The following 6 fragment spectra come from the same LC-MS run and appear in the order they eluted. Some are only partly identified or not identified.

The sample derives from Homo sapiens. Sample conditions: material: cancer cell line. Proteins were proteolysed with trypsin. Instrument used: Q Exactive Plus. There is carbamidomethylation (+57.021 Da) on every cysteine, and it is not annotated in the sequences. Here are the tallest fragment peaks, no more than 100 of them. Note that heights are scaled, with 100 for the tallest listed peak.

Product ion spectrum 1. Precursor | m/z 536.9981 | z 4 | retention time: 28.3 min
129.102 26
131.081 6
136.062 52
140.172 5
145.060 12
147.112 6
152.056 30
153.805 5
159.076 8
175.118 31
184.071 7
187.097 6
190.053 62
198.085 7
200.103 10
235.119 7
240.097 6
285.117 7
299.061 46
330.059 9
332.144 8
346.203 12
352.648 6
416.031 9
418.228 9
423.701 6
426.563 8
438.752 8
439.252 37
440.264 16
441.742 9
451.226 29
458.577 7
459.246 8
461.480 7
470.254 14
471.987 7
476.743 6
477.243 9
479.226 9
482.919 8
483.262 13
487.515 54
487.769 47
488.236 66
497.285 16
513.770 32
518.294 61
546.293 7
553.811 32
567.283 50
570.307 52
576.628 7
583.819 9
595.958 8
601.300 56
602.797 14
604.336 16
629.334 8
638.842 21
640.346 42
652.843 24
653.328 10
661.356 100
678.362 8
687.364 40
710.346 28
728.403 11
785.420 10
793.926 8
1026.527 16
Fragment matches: 147.112 (y1), 418.228 (y4), 728.403 (y7), 785.420 (y8), 441.742 (y9^2+), 470.254 (y10^2+), 1026.527 (y11), 513.770 (y11^2+), 570.307 (y12^2+), 638.842 (y13^2+), 687.364 (y14^2+), 458.577 (y14^3+), 145.060 (b2), 129.102 (y1-H2O), 678.362 (y14-H2O^2+), 285.117 (b4-H2O)
Proposed sequence: SGTGS[Phospho]GGSTPHISGPGPGRPSSK [30%]; S[Phospho]GTGSGGSTPHISGPGPGRPSSK [25%]; SGT[Phospho]GSGGSTPHISGPGPGRPSSK [20%]; SGTGSGGS[Phospho]TPHISGPGPGRPSSK [10%]
From protein: BCL11 transcription factor A (BCL11A, Q9H165)
Position in protein: 714-736

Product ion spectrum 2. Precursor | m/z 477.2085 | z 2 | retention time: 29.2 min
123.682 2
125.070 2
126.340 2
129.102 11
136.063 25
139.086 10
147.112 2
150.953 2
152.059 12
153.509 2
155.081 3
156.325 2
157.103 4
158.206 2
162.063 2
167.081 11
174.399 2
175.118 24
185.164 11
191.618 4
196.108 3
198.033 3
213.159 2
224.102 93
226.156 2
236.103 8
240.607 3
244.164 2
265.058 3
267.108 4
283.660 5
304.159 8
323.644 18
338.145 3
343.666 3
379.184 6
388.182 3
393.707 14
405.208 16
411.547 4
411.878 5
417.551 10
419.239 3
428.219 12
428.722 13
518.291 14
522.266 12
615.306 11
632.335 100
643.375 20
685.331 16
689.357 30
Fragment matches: 175.118 (y1), 304.159 (y2), 405.208 (y3), 518.291 (y4), 632.335 (y5), 689.357 (y6), 393.707 (y7^2+), 265.058 (b2), 388.182 (y3-NH3), 615.306 (y5-NH3), 167.081 (b2-H3PO4), 224.102 (b3-H3PO4), 338.145 (b4-H3PO4), 428.219 (precursor-H3PO4^2+), 155.081 (int(PG))
Proposed sequence: S[Phospho]PGNLTER [99%]
From protein: Sharpin (SHARPIN, Q9H0F6)
Position in protein: 165-172

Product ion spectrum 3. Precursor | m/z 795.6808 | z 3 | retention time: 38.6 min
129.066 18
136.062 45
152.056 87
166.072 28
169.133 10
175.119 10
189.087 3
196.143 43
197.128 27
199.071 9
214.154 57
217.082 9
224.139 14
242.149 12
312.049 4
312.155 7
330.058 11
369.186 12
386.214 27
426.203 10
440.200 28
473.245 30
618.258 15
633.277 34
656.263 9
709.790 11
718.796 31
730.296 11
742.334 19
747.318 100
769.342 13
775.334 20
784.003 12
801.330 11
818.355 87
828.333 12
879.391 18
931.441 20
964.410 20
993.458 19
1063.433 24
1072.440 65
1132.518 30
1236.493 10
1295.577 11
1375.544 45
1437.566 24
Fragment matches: 175.119 (y1), 386.214 (y3), 473.245 (y4), 633.277 (y5), 747.318 (y6), 818.355 (y7), 931.441 (y8), 1132.518 (y10), 1295.577 (y11), 964.410 (y16^2+), 1072.440 (y18^2+), 242.149 (b2), 369.186 (y3-NH3), 730.296 (y6-NH3), 801.330 (y7-NH3), 1063.433 (y18-H2O^2+), 224.139 (b2-H2O), 312.155 (b3-NH3), 742.334 (b7-H3PO4), 879.391 (b8-H3PO4), 440.200 (b8-H3PO4^2+), 1236.493 (b10-NH3), 618.258 (b10-H2O^2+), 1437.566 (b12-NH3), 718.796 (b12-H2O^2+), 775.334 (b13-H2O^2+), 214.154 (a2), 189.087 (int(SE-CO)), 199.071 (int(SE-H2O)), 217.082 (int(SE))
Proposed sequence: QISES[Phospho]TNHIYSNLANCSPNR [45%]; QISEST[Phospho]NHIYSNLANCSPNR [30%]; QISESTNHIY[Phospho]SNLANCSPNR [25%]
From protein: Mast/stem cell growth factor receptor Kit (KIT, P10721)
Position in protein: 927-946

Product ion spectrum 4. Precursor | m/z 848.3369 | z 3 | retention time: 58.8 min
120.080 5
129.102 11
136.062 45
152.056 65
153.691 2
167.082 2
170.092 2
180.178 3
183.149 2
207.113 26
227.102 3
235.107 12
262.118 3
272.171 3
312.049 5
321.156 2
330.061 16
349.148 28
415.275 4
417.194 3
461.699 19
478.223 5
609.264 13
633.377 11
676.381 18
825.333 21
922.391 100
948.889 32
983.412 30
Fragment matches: 478.223 (y4), 609.264 (y5), 825.333 (y7), 922.391 (y8), 461.699 (y8^2+), 235.107 (b2), 349.148 (b3), 983.412 (y18-H3PO4^2+), 207.113 (a2), 321.156 (a3), 262.118 (int(FN)), 120.080 (imm. F)
Proposed sequence: SFNMPSLDKMDGS[Phospho]MPSEMESSR [50%]; SFNMPS[Phospho]LDKMDGSMPSEMESSR [40%]

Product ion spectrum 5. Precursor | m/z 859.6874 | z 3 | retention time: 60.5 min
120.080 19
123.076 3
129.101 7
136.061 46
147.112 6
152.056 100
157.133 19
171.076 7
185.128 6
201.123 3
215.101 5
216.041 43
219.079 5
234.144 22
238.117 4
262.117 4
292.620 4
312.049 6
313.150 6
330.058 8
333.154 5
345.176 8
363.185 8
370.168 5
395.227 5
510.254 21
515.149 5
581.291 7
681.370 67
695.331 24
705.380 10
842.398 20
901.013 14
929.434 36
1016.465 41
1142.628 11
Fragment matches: 147.112 (y1), 234.144 (y2), 363.185 (y3), 510.254 (y4), 581.291 (y5), 695.331 (y6), 842.398 (y7), 929.434 (y8), 1016.465 (y9), 185.128 (b2), 129.101 (y1-H2O), 345.176 (y3-H2O), 157.133 (a2), 333.154 (int(FNA)), 120.080 (imm. F)
Proposed sequence: ALS[Phospho]TANENDGYVDMSSFNAFESK [40%]; ALSTANENDGY[Phospho]VDMSSFNAFESK [25%]; ALST[Phospho]ANENDGYVDMSSFNAFESK [25%]
From protein: FYVE, RhoGEF and PH domain-containing protein 5 (FGD5, Q6ZNL6)
Position in protein: 810-832

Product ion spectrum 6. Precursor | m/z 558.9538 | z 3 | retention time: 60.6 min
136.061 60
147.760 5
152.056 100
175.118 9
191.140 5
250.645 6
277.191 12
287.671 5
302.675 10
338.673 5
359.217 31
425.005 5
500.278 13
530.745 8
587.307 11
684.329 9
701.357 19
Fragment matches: 175.118 (y1), 500.278 (y4), 250.645 (y4^2+), 587.307 (y5), 701.357 (y6), 684.329 (y6-NH3), 530.745 (y9-H2O^2+)
Proposed sequence: IPSIVSS[Phospho]PLNSPLDR [55%]; IPSIVS[Phospho]SPLNSPLDR [15%]; IPS[Phospho]IVSSPLNSPLDR [15%]
From protein: Nuclear pore complex protein Nup153 (NUP153, P49790)
Position in protein: 328-342